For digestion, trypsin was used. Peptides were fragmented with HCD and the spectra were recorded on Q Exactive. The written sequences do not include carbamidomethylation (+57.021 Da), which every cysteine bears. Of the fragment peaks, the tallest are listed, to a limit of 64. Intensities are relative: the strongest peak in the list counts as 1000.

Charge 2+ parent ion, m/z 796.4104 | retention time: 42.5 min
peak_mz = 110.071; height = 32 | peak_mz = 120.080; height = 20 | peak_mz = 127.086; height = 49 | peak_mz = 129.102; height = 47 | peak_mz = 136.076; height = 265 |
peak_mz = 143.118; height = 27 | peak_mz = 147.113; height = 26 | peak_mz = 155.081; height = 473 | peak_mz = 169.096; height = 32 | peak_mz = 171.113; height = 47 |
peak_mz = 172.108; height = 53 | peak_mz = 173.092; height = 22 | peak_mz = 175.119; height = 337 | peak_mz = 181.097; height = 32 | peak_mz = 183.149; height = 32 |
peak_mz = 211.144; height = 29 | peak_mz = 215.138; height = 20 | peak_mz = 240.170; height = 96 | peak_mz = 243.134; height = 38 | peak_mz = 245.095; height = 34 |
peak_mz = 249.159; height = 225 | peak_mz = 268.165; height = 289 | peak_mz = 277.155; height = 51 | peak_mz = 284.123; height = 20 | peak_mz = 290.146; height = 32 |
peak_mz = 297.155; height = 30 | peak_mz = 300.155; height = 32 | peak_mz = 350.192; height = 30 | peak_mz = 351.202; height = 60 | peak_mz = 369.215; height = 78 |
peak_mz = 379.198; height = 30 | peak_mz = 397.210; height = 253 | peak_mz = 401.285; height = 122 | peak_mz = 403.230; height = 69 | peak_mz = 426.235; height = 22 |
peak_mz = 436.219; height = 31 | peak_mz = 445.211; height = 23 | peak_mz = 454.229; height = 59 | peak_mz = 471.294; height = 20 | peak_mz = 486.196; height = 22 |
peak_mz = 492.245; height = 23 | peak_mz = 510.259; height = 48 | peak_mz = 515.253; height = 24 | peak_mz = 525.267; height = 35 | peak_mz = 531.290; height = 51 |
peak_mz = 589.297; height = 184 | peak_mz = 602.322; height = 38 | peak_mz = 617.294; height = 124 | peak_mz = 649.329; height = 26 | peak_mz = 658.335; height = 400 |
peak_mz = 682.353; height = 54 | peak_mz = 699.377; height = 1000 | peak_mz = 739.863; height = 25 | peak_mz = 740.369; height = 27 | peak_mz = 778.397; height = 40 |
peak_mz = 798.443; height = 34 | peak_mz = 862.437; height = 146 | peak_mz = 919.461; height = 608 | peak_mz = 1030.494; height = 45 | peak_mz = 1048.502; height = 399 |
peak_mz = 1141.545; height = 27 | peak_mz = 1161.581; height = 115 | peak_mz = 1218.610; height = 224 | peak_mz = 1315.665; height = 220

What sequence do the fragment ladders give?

In neutral form, the 2+ precursor at m/z 796.4104 has a mass of 1590.806 Da.

From the C-terminus, the y series, with water plus one proton (19.018) as its origin:
y1 175.119: +156.101 = R
y2 290.146: +115.027 = D
y3 403.230: +113.084 = L/I
y4 531.290: +128.060 = Q
y5 602.322: +71.032 = A
y6 699.377: +97.055 = P
y7 862.437: +163.060 = Y
y8 919.461: +57.024 = G
y9 1048.502: +129.041 = E
y10 1161.581: +113.079 = L/I
y11 1218.610: +57.029 = G
y12 1315.665: +97.055 = P
Whole peptide (MH+) minus the last y ion: 276.15 = a gap that fits L/I + Y (order open)

Reading, N- to C-terminus: <gap 276.15>PGLEGYPAQLDR (unresolved stretches are given as masses). Read L as L or I.

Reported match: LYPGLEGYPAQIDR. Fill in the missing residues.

276.15: LY, 276.147 by calculation
The whole peptide comes to 1590.804 Da, against 1590.806 measured.

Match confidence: 99%
Identified fragments: 127.09 = PG-CO internal, 136.08 = imm(Y), 143.12 = GL-CO internal, 155.08 = PG internal, 169.10 = PA internal, 171.11 = GL internal, 175.12 = y1, 215.14 = LE-CO internal, 243.13 = LE internal, 249.16 = a2, 268.17 = PGL internal, 277.16 = b2, 290.15 = y2, 297.16 = PAQ internal, 300.16 = GLE internal, 397.21 = PGLE internal, 403.23 = y3, 454.23 = PGLEG internal, 525.27 = PAQID internal, 531.29 = y4, 602.32 = y5, 617.29 = PGLEGY internal, 649.33 = y12-H2O++, 658.34 = y12++, 682.35 = y6-NH3, 699.38 = y6, 739.86 = y13++, 740.37 = y13++ isotope, 862.44 = y7, 919.46 = y8, 1030.49 = y9-H2O, 1048.50 = y9, 1161.58 = y10, 1218.61 = y11, 1315.67 = y12